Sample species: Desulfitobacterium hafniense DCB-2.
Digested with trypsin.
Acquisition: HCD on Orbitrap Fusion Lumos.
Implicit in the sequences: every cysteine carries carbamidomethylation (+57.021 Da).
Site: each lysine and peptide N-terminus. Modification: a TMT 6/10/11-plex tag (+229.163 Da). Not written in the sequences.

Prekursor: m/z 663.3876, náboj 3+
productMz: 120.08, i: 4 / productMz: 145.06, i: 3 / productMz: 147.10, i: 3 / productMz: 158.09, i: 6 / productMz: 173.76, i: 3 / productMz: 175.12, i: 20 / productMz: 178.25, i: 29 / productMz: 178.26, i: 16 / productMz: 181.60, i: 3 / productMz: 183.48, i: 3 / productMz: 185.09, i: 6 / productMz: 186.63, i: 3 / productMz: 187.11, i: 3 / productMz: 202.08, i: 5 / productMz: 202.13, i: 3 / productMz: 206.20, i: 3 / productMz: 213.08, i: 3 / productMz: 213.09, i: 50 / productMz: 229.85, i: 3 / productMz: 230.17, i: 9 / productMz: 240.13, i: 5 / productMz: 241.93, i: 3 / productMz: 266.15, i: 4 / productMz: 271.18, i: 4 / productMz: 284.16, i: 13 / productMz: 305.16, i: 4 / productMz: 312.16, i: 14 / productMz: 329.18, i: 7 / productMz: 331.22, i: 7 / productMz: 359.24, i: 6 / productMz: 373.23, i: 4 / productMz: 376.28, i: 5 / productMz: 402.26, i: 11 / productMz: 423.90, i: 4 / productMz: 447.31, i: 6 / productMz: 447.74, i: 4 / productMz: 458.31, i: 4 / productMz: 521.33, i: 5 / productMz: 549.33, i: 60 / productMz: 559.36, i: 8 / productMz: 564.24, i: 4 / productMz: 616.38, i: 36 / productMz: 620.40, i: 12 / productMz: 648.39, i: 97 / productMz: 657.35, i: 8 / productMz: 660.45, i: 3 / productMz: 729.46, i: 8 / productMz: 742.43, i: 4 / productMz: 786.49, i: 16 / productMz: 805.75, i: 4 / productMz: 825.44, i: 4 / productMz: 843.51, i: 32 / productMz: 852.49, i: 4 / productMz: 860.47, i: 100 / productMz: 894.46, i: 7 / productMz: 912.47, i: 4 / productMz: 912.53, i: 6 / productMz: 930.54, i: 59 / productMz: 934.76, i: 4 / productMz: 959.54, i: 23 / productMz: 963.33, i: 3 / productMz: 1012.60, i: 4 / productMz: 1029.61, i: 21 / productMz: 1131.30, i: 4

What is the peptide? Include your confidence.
{"TAFVPDVVSGGLGTVAIR": 0.99}

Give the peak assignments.
m/z 860.47: b6
m/z 648.39: b4
m/z 549.33: b3
m/z 930.54: y10
m/z 213.09: PD internal
m/z 616.38: y6
m/z 843.51: y9
m/z 959.54: b7
m/z 1029.61: y11
m/z 175.12: y1
m/z 786.49: y8
m/z 312.16: VPD internal
m/z 620.40: a4
m/z 402.26: b2
m/z 230.17: tag ion
m/z 729.46: y7
m/z 559.36: y5
m/z 331.22: b1
m/z 329.18: GLGT internal
m/z 912.53: y10-H2O
m/z 359.24: y3
m/z 158.09: y1-NH3
m/z 185.09: PD-CO internal
m/z 521.33: a3
m/z 202.08: SGG internal
m/z 120.08: imm(F)
m/z 271.18: y2-NH3
m/z 458.31: y4
m/z 187.11: VS internal
m/z 145.06: SG internal